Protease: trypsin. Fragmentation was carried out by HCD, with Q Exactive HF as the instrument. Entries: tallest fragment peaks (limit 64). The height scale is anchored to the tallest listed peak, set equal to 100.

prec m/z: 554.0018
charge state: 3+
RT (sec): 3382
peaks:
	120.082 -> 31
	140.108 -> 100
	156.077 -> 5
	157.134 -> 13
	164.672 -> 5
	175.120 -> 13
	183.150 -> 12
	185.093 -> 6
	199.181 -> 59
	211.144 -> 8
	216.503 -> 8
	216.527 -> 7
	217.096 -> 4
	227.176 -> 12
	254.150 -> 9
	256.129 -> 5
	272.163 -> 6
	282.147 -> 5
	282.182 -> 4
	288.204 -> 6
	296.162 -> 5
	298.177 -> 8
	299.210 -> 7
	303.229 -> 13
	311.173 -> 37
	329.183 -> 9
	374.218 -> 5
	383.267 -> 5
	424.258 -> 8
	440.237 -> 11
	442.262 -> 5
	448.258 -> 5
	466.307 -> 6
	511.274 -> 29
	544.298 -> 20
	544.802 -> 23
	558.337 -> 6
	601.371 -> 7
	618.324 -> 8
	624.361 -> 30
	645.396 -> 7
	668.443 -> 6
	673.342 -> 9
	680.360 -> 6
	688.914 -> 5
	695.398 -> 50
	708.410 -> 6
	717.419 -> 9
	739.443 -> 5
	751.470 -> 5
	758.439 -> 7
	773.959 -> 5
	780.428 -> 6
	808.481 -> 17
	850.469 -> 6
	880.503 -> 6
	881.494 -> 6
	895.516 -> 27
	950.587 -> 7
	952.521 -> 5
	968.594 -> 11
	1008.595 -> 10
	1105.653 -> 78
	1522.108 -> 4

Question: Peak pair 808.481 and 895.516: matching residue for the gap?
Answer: The gap equals 87.035 and corresponds to serine (S), which has a residue mass of 87.032.

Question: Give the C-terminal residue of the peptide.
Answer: Histidine, H.

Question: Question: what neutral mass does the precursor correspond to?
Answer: 1658.984 Da, i.e. (m/z − 1.00728) × 3.

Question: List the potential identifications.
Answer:
#1 ILGSK[Propionyl]PLSIALAQRH [90%]

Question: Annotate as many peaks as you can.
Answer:
* 1105.653 = y10
* 199.181 = a2
* 695.398 = y6
* 311.173 = internal-GSK[Propionyl]-H2O
* 624.361 = y5
* 511.274 = y4
* 895.516 = y8
* 808.481 = y7
* 227.176 = b2
* 183.150 = internal-PL-CO
* 440.237 = y3
* 1008.595 = y9
* 717.419 = y13++
* 329.183 = internal-GSK[Propionyl]
* 254.150 = internal-SK[Propionyl]-H2O
* 211.144 = internal-PL
* 298.177 = internal-PLS
* 645.396 = y11++
* 272.163 = internal-SK[Propionyl]
* 708.410 = y13-H2O++
* 773.959 = y14++
* 688.914 = y12++
* 448.258 = y8++
* 156.077 = y1
* 282.182 = internal-K[Propionyl]P

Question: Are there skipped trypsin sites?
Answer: The sequence shows 1: after R14.

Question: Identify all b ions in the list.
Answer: b2.